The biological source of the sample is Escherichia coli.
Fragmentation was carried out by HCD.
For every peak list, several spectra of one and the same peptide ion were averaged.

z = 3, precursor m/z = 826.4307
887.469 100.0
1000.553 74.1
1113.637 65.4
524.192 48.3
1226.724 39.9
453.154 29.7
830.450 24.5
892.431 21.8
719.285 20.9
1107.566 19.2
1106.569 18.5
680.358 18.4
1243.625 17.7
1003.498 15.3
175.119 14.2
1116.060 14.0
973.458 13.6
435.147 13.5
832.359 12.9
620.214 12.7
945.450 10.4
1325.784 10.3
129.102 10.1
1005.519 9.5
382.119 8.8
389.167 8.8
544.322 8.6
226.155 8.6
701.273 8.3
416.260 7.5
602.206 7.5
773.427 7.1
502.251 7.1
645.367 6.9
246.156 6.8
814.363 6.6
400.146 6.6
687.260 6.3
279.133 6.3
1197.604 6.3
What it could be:
* M[+15.9949]KTRDSQSSDVIIIGGGATGAGIAR, probability 0.99
PTMs: oxidation on M1 | Formula: C101H177N33O37S | Monoisotopic mass: 2476.2704 Da | Intensity explained: 54% | Cleavages seen: 12 of 24 | Protein match: Anaerobic glycerol-3-phosphate dehydrogenase subunit A (glpA, P0A9C0) | Location: 1-25 | Species: Escherichia coli | Order not fixed by the main ion series: M1-D10, G17-A18, G20-A21, G22-I23
Fragment matches:
887.469 y(11)
1000.553 y(12)
1113.637 y(13)
1226.724 y(14)
830.450 y(10)
1107.566 b(23)-H2O^2+
175.119 y(1)
973.458 b(9)-CH4SO
1325.784 y(15)
389.167 int SSDV
544.322 y(6)
416.260 y(4)
773.427 y(9)
645.367 y(7)
246.156 y(2)